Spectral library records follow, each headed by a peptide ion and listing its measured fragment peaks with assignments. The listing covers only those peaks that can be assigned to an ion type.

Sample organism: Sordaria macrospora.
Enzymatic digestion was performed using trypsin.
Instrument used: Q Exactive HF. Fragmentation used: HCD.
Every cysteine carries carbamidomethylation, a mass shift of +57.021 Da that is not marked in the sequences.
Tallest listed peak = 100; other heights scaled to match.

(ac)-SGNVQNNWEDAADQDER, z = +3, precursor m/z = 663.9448
Mz 159.0779 Int 12 (a2), Mz 159.0919 Int 86 (immonium W), Mz 169.0609 Int 21 (b2-H2O), Mz 172.0719 Int 57 (int. GN), Mz 175.1193 Int 42 (y1), Mz 187.0716 Int 9 (b2), Mz 228.1347 Int 6 (int. VQ), Mz 243.1094 Int 7 (int. QN), Mz 245.0772 Int 5 (int. ED), Mz 271.1412 Int 9 (int. GNV),
Mz 283.1047 Int 9 (b3-H2O), Mz 286.1525 Int 6 (y2-H2O), Mz 301.1131 Int 61 (b3), Mz 304.1620 Int 100 (y2), Mz 357.1516 Int 6 (int. QNN), Mz 372.1904 Int 7 (a4), Mz 382.1718 Int 9 (b4-H2O), Mz 400.1828 Int 36 (b4), Mz 419.1853 Int 6 (y3), Mz 529.2302 Int 5 (y4-H2O),
Mz 547.2484 Int 46 (y4), Mz 662.2755 Int 72 (y5), Mz 733.3113 Int 68 (y6), Mz 738.3130 Int 5 (b7-H2O), Mz 739.2971 Int 17 (b7-NH3), Mz 787.3210 Int 7 (y7-NH3), Mz 804.3514 Int 52 (y7), Mz 901.3591 Int 5 (y8-H2O), Mz 919.3748 Int 77 (y8), Mz 1030.4010 Int 17 (y9-H2O),
Mz 1048.4213 Int 43 (y9), Mz 1348.5510 Int 5 (y11)
Confidence in the match: 0.99

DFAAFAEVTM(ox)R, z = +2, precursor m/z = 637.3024
Mz 102.0554 Int 10 (immonium E), Mz 120.0818 Int 76 (immonium F), Mz 175.1199 Int 66 (y1), Mz 235.1076 Int 100 (a2), Mz 263.1033 Int 95 (b2), Mz 290.1472 Int 10 (int. FAA), Mz 334.1401 Int 65 (b3), Mz 405.1770 Int 13 (b4), Mz 423.1974 Int 10 (y3), Mz 458.2721 Int 9 (y4-CH4SO),
Mz 658.3495 Int 44 (y6-CH4SO), Mz 722.3465 Int 26 (y6), Mz 805.4150 Int 42 (y7-CH4SO), Mz 869.4172 Int 15 (y7), Mz 876.4541 Int 27 (y8-CH4SO), Mz 940.4538 Int 8 (y8), Mz 947.4973 Int 14 (y9-CH4SO)
Confidence in the match: 0.99

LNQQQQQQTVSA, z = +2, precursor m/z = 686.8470
Mz 101.0719 Int 51 (immonium Q), Mz 177.0870 Int 100 (y2), Mz 228.1352 Int 46 (b2), Mz 356.1937 Int 40 (b3), Mz 385.1839 Int 23 (int. QQQ), Mz 484.2545 Int 47 (b4), Mz 612.3115 Int 15 (b5), Mz 740.3741 Int 12 (b6), Mz 1079.5171 Int 16 (b9-H2O)
Confidence in the match: 0.99

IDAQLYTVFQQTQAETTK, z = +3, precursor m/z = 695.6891
Mz 147.1131 Int 45 (y1), Mz 201.1236 Int 100 (a2), Mz 229.1187 Int 83 (b2), Mz 315.1306 Int 31 (int. DAQ), Mz 349.2050 Int 27 (y3), Mz 428.2137 Int 44 (b4), Mz 541.2972 Int 21 (b5), Mz 549.2894 Int 37 (y5), Mz 677.3544 Int 34 (y6), Mz 778.3905 Int 44 (y7),
Mz 889.4324 Int 24 (y8-NH3), Mz 906.4467 Int 31 (y8), Mz 1181.5764 Int 33 (y10)
Confidence in the match: 0.99

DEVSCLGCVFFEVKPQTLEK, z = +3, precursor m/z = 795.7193
Mz 187.1083 Int 4 (int. VS), Mz 211.1096 Int 2 (int. EV-H2O), Mz 217.0824 Int 67 (a2), Mz 218.0600 Int 12 (int. GC), Mz 226.1193 Int 10 (int. PQ), Mz 229.1192 Int 5 (int. EV), Mz 245.0774 Int 100 (b2), Mz 248.0701 Int 17 (int. SC), Mz 258.1454 Int 9 (y2-H2O), Mz 276.1555 Int 3 (y2),
Mz 295.1429 Int 3 (int. FF), Mz 317.1279 Int 10 (int. GCV), Mz 327.1671 Int 3 (int. PQT), Mz 329.1268 Int 4 (int. VSC-H2O), Mz 331.1443 Int 14 (int. CLG), Mz 344.1425 Int 16 (b3), Mz 347.1378 Int 3 (int. VSC), Mz 361.1523 Int 4 (int. SCL), Mz 389.2422 Int 3 (y3), Mz 413.1652 Int 2 (b4-H2O),
Mz 418.1782 Int 3 (int. SCLG), Mz 431.1759 Int 4 (b4), Mz 464.1986 Int 3 (int. GCVF), Mz 490.2858 Int 4 (y4), Mz 523.2521 Int 2 (int. VFFE), Mz 697.3967 Int 4 (y6-H2O), Mz 715.4008 Int 47 (y6), Mz 843.4960 Int 19 (y7), Mz 942.5596 Int 13 (y8), Mz 1071.6187 Int 16 (y9),
Mz 1218.6787 Int 18 (y10), Mz 1365.7350 Int 24 (y11), Mz 1464.7961 Int 5 (y12), Mz 1681.8583 Int 4 (y14)
Confidence in the match: 0.99